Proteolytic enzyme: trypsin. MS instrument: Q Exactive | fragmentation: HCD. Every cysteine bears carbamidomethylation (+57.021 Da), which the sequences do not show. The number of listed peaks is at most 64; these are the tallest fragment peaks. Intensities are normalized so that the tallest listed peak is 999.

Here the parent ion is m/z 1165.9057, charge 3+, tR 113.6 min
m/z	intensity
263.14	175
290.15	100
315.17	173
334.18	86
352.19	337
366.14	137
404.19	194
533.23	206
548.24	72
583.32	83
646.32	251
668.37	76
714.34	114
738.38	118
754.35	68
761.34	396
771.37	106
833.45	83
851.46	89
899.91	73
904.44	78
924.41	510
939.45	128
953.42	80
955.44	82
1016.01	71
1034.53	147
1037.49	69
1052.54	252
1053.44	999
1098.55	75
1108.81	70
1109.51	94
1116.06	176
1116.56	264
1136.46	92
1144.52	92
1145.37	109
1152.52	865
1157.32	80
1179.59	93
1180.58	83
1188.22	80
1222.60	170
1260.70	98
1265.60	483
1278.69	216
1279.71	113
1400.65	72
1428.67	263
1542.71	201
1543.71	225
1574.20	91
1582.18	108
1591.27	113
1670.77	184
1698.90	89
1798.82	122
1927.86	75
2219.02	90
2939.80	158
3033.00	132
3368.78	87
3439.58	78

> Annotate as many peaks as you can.
290.15 is y(2) | 315.17 is b(3) | 404.19 is y(3) | 533.23 is y(4) | 646.32 is y(5) | 714.34 is b(8) | 761.34 is y(6) | 771.37 is b(9) | 899.91 is y(14)^2 | 924.41 is y(7) | 939.45 is b(11) | 955.44 is y(15)-NH3^2 | 1034.53 is b(12)-H2O | 1037.49 is y(16)^2 | 1052.54 is b(12) | 1053.44 is y(8) | 1109.51 is y(18)^2 | 1152.52 is y(9) | 1222.60 is y(20)^2 | 1260.70 is b(14)-H2O | 1265.60 is y(10) | 1278.69 is b(14) | 1428.67 is y(11) | 1542.71 is y(12) | 1543.71 is y(12) isotope | 1591.27 is y(29)^2 | 1670.77 is y(13) | 1798.82 is y(14)

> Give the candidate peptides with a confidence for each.
TVNPSGGTGPAIILGSFQQQNYLVEYDLENDR, almost certain, 99%